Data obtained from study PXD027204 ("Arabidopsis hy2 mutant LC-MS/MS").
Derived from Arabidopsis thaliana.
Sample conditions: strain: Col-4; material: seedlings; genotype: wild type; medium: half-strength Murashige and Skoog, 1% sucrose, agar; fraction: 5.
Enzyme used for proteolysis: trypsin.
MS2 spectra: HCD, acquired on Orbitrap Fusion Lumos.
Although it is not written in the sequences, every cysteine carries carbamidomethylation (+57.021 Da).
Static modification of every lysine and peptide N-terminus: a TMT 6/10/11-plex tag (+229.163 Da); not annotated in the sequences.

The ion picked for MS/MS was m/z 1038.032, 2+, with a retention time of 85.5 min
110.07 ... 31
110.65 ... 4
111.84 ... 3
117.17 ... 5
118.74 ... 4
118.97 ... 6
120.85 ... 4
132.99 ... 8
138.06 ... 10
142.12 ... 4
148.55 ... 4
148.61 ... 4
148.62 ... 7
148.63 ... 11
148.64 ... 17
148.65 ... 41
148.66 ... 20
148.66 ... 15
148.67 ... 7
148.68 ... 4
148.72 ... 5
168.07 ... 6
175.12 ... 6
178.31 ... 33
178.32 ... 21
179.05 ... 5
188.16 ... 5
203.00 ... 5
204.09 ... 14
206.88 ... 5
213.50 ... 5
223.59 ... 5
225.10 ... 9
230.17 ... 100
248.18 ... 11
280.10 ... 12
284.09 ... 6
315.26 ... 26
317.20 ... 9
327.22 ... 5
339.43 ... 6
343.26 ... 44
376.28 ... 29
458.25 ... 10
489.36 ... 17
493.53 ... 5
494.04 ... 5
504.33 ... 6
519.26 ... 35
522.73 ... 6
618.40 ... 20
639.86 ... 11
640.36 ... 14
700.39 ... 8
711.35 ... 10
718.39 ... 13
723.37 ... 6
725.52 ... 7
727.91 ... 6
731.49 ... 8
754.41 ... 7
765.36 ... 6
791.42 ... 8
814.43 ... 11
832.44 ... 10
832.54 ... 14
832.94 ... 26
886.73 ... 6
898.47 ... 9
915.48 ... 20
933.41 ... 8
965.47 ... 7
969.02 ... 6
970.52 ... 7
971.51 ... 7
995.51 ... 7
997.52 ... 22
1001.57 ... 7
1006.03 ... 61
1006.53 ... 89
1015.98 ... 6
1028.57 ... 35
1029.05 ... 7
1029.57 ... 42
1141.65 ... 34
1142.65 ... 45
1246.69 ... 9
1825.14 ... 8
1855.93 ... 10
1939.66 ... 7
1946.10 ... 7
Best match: SSDM(ox)YNNWTIELK
How sure: strong
Molecular formula: C86[13C]8H145N19[15N]2O29S
Theoretical neutral mass: 2074.0447 Da
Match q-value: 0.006
Neutral mass: 2074.049 Da
Annotated peaks:
376.28 → y1
489.36 → y2
618.40 → y3
731.49 → y4
832.54 → y5
1246.69 → y8
317.20 → b1
519.26 → b3
765.36 → b5-CH4SO
1006.03 → precursor-CH4SO 2+
230.17 → cleaved tag
1006.53 → precursor-CH4SO 2+ M+1